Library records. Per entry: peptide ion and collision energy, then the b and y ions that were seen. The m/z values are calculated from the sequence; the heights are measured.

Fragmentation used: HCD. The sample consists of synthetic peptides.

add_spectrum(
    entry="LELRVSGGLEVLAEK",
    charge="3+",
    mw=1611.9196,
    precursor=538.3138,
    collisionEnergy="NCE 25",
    data={147.113: (4, "y1+"), 243.134: (23, "b2+"), 256.663: (1, "b4++"), 276.155: (4, "y2+"), 280.176: (2, "y5++"), 344.697: (2, "y6++"), 347.193: (12, "y3+"), 349.713: (3, "b6++"), 401.239: (3, "y7++"), 406.735: (5, "b8++"), 460.277: (17, "y4+"), 463.277: (5, "b9++"), 512.319: (2, "b4+"), 527.798: (11, "b10++"), 559.345: (25, "y5+"), 577.332: (4, "b11++"), 611.388: (2, "b5+"), 629.362: (6, "y12++"), 633.874: (1, "b12++"), 685.904: (100, "y13++"), 688.388: (32, "y6+"), 698.420: (3, "b6+"), 733.914: (2, "b14++"), 750.425: (46, "y14++"), 755.441: (3, "b7+"), 801.472: (2, "y7+"), 812.462: (24, "b8+"), 858.493: (1, "y8+"), 915.515: (4, "y9+"), 925.547: (10, "b9+"), 1002.547: (1, "y10+"), 1054.589: (7, "b10+"), 1153.658: (2, "b11+")}
)

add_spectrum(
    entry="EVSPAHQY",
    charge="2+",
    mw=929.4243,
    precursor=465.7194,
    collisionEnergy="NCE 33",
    data={182.081: (24, "y1+"), 229.118: (24, "b2+"), 308.148: (100, "y5++"), 310.140: (20, "y2+"), 316.150: (2, "b3+"), 351.664: (22, "y6++"), 375.182: (4, "b7++"), 447.199: (65, "y3+"), 518.236: (33, "y4+"), 615.289: (81, "y5+"), 702.321: (75, "y6+"), 801.389: (1, "y7+")}
)

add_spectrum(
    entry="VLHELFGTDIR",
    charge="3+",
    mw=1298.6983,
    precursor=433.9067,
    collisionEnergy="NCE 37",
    data={175.119: (49, "y1+"), 252.642: (1, "y4++"), 288.203: (100, "y2+"), 350.219: (39, "b3+"), 403.230: (43, "y3+"), 479.261: (41, "b4+"), 504.278: (16, "y4+"), 544.280: (7, "y9++"), 561.299: (61, "y5+"), 592.345: (11, "b5+"), 708.367: (9, "y6+"), 821.452: (5, "y7+"), 950.494: (4, "y8+")}
)

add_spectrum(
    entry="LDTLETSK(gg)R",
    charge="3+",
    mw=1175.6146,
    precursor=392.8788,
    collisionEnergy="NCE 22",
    data={175.119: (15, "y1+"), 229.118: (59, "b2+"), 252.648: (10, "y3++"), 303.172: (26, "y4++"), 330.166: (30, "b3+"), 367.693: (8, "y5++"), 417.257: (24, "y2+"), 424.235: (33, "y6++"), 443.250: (7, "b4+"), 474.759: (53, "y7++"), 504.289: (72, "y3+"), 532.273: (66, "y8++"), 572.293: (12, "b5+"), 605.337: (100, "y4+"), 734.379: (96, "y5+"), 847.463: (17, "y6+")}
)

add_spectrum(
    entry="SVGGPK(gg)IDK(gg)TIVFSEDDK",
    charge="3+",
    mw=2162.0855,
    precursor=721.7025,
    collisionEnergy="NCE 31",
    data={147.113: (18, "y1+"), 187.108: (40, "b2+"), 244.129: (12, "b3+"), 262.140: (26, "y2+"), 301.151: (6, "b4+"), 377.167: (16, "y3+"), 506.209: (9, "y4+"), 593.241: (41, "y5+"), 640.341: (5, "b6+"), 648.328: (7, "y10++"), 662.865: (5, "b11++"), 740.310: (83, "y6+"), 753.425: (10, "b7+"), 839.378: (100, "y7+"), 868.452: (7, "b8+"), 931.978: (47, "y14++"), 952.462: (36, "y8+"), 960.489: (14, "y15++"), 989.000: (61, "y16++"), 1053.510: (26, "y9+"), 1410.675: (7, "y11+")}
)

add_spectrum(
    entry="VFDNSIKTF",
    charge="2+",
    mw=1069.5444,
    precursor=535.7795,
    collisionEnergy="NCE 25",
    data={166.086: (26, "y1+"), 247.144: (37, "b2+"), 267.134: (19, "y2+"), 362.171: (11, "b3+"), 395.229: (17, "y3+"), 453.240: (4, "b8++"), 476.214: (3, "b4+"), 486.245: (10, "y8++"), 508.313: (8, "y4+"), 563.246: (4, "b5+"), 595.345: (8, "y5+"), 676.330: (5, "b6+"), 709.388: (18, "y6+"), 804.425: (4, "b7+"), 824.415: (100, "y7+"), 905.473: (12, "b8+"), 971.483: (32, "y8+")}
)

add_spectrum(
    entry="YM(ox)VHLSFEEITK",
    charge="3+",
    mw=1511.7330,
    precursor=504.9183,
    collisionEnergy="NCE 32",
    data={147.113: (50, "y1+"), 248.160: (92, "y2+"), 274.120: (18, "b4++"), 311.106: (29, "b2+"), 330.662: (8, "b5++"), 361.245: (32, "y3+"), 374.178: (16, "b6++"), 383.703: (7, "y6++"), 410.174: (16, "b3+"), 447.713: (3, "b7++"), 490.287: (45, "y4+"), 512.234: (9, "b8++"), 547.233: (74, "b4+"), 552.290: (74, "y9++"), 576.755: (5, "b9++"), 601.824: (23, "y10++"), 619.330: (54, "y5+"), 660.317: (12, "b5+"), 675.342: (79, "y11++"), 747.349: (14, "b6+"), 766.398: (57, "y6+"), 853.430: (100, "y7+"), 894.418: (7, "b7+"), 966.514: (51, "y8+"), 1023.460: (11, "b8+"), 1103.573: (16, "y9+"), 1152.503: (16, "b9+")}
)

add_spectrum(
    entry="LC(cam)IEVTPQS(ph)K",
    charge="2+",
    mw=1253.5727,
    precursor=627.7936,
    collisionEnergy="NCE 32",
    data={147.113: (9, "y1+"), 274.122: (100, "b2+"), 314.111: (5, "y2+"), 387.206: (12, "b3+"), 516.249: (10, "b4+"), 539.223: (51, "y4+"), 640.270: (24, "y5+"), 739.339: (13, "y6+"), 868.381: (12, "y7+"), 981.465: (22, "y8+")}
)

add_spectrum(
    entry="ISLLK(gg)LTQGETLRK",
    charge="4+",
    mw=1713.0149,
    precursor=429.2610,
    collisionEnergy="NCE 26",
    data={147.113: (7, "y1+"), 201.123: (69, "b2+"), 259.176: (10, "y4++"), 303.214: (4, "y2+"), 311.510: (3, "y8+++"), 314.207: (16, "b3+"), 335.218: (6, "b5++"), 352.208: (16, "y6++"), 416.238: (26, "y7++"), 416.298: (3, "y3+"), 429.917: (19, "y10+++"), 466.762: (78, "y8++"), 467.612: (37, "y11+++"), 505.307: (46, "y12+++"), 506.313: (3, "b8++"), 517.346: (18, "y4+"), 523.304: (76, "y9++"), 534.318: (66, "y13+++"), 644.373: (77, "y10++"), 646.388: (6, "y5+"), 669.429: (15, "b5+"), 700.915: (100, "y11++"), 703.410: (50, "y6+"), 831.468: (10, "y7+"), 932.516: (9, "y8+"), 1045.600: (5, "y9+")}
)